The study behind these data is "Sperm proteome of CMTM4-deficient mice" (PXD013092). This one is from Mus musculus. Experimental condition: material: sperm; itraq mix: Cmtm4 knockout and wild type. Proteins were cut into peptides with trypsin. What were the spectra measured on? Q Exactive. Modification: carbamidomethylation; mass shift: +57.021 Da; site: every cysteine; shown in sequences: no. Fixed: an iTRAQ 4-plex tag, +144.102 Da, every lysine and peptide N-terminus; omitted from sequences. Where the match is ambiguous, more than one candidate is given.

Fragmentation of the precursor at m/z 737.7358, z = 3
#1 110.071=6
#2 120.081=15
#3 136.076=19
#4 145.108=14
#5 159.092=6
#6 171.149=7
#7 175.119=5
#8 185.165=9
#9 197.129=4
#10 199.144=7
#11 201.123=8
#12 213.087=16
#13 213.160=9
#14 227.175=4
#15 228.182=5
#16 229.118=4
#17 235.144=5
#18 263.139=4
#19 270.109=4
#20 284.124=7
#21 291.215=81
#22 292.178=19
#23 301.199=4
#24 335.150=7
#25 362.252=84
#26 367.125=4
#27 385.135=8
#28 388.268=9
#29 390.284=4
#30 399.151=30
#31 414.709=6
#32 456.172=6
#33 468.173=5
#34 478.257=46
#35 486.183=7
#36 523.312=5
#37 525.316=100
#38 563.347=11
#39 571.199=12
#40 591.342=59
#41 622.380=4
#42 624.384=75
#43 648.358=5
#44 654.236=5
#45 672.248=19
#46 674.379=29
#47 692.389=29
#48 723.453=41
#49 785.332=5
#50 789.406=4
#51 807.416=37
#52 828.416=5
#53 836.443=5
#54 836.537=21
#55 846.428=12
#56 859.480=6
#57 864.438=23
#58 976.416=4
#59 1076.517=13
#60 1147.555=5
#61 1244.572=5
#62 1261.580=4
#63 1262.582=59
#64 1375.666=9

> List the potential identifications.
FWITN[Deamidated]GPDADILVVYAK (0.99)

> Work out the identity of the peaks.
ion	m/z
imm. F	120.081
imm. Y	136.076
tag ion	145.108
imm. W	159.092
int VV-CO	171.149
int LV-CO	185.165
int VV	199.144
int DI-CO	201.123
int PD	213.087
int LV	213.160
int IL	227.175
int DI	229.118
int VY-CO	235.144
int VY	263.139
int N[Deamidated]GP	270.109
int PDA	284.124
y1	291.215
b1	292.178
y2	362.252
int N[Deamidated]GPD	385.135
int PDAD	399.151
b2	478.257
y3	525.316
a3	563.347
b3	591.342
y4	624.384
b4	692.389
y5	723.453
b5-H2O	789.406
b5	807.416
a6	836.443
y6	836.537
b6-H2O	846.428
b6	864.438
b8	1076.517
b9	1147.555
b10-H2O	1244.572
b10	1262.582
b11	1375.666

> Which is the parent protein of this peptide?
Isovaleryl-CoA dehydrogenase, mitochondrial (Ivd, Q9JHI5), residues 195 to 211.